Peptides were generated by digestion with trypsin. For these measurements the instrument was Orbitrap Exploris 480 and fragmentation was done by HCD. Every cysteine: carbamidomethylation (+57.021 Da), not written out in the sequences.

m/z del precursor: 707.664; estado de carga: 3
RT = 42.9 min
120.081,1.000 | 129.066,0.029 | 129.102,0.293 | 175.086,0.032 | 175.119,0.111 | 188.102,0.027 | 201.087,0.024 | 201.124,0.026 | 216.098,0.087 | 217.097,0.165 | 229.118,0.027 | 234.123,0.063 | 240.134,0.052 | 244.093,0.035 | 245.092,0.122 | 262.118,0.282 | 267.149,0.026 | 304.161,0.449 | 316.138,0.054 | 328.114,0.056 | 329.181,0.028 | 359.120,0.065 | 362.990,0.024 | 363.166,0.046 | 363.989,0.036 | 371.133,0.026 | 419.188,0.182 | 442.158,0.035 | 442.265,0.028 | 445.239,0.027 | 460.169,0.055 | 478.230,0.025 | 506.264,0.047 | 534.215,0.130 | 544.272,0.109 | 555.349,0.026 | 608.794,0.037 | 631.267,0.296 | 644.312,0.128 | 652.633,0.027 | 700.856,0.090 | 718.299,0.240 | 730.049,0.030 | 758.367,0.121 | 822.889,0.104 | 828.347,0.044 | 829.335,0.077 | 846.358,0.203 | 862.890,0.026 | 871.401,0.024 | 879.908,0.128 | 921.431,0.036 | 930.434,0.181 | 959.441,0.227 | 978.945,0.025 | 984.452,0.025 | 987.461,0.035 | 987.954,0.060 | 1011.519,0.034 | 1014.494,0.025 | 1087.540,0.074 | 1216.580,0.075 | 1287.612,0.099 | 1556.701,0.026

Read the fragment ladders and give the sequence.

A precursor at m/z 707.664 with charge 3+ means a neutral mass of 2119.970 Da.

Beginning at water plus a proton (19.018), read the y ions from the C-terminus:
y1 175.119: +156.101 = R
y2 304.161: +129.042 = E
y3 419.188: +115.027 = D
y4 534.215: +115.027 = D
y5 631.267: +97.052 = P
y6 718.299: +87.032 = S
y7 846.358: +128.059 = Q
y8 959.441: +113.083 = L/I
y9 1087.540: +128.099 = K
y10 1216.580: +129.040 = E
y11 1287.612: +71.032 = A
Taking the last y ion from MH+ leaves 833.37 = a gap (residues unknown)

b ions read from the N-terminal end; the starting point is a proton (1.007):
b2 262.118: +261.111 = a gap that fits F + N (order open)
b3 363.166: +101.048 = T

Across the two ladders, b 363.166 to the complement of y 1287.612: 471.21 = a gap (residues unknown)

Sequence with mass gaps: <261.111>T<471.21>AEKLQSPDDER. Mass does not tell L from I, so L stands for either.

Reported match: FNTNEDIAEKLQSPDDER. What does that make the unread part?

261.111 = FN (calculated 261.111)
471.21 = NEDI (calculated 471.197)
Calculated mass 2119.966 Da; observed 2119.970 Da.

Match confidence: 99%
Marked peaks: 120.08 imm F; 175.12 y1; 188.10 internal NT-CO; 201.09 internal AE; 201.12 internal DI-CO; 216.10 internal NT; 229.12 internal DI; 234.12 a2; 244.09 internal NE; 245.09 b2-NH3; 262.12 b2; 304.16 y2; 316.14 y5++; 328.11 internal PDD; 329.18 internal AEK; 359.12 internal NED; 363.17 b3; 419.19 y3; 442.27 internal IAEK; 460.17 internal TNED; 534.22 y4; 544.27 y9++; 608.79 y10++; 631.27 y5; 644.31 y11++; 700.86 y12++; 718.30 y6; 758.37 y13++; 822.89 y14++; 828.35 y7-H2O; 829.34 y7-NH3; 846.36 y7; 871.40 y15-NH3++; 879.91 y15++; 921.43 y16-H2O++; 930.43 y16++; 959.44 y8; 978.95 y17-NH3++; 987.46 y17++; 987.95 y17++ isotope; 1087.54 y9; 1216.58 y10; 1287.61 y11